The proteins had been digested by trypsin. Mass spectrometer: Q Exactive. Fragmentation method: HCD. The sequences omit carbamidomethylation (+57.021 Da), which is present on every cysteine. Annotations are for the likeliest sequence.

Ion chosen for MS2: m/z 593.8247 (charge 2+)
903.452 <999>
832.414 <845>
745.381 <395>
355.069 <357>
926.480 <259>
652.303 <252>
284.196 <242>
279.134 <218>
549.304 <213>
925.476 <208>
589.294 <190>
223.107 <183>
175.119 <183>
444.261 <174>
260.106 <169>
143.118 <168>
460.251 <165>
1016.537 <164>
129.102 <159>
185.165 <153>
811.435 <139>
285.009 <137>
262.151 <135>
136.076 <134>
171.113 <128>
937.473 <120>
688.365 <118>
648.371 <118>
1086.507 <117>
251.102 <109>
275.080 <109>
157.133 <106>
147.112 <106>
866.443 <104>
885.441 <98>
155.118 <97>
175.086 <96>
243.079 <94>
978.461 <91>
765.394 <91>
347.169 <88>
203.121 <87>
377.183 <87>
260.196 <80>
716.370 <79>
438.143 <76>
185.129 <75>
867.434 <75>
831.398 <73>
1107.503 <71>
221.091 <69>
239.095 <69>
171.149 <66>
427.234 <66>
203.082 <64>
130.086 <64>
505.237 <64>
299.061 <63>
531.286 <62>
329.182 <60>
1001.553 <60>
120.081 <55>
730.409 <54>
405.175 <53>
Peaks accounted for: 175.119: y1; 347.169: y3; 460.251: y4; 589.294: y5; 688.365: y6; 745.381: y7; 832.414: y8; 903.452: y9; 1016.537: y10; 171.113: b2; 284.196: b3; 885.441: y9-H2O; 143.118: a2; 329.182: int IASG
Suggested sequence: GLIASGVELGDR
Match probability: 99%
Precursor error: -0.4 ppm; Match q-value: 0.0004; Neutral mass: 1185.635 Da; Residues whose order the peaks leave open: G1-L2, G10-D11
Probably co-isolated: SYATIFAGDSR, charge 2, m/z 594.29; its peaks: 251.102: b2; 262.151: y2; 505.237: y5; 652.303: y6; 765.394: y7; 937.473: y9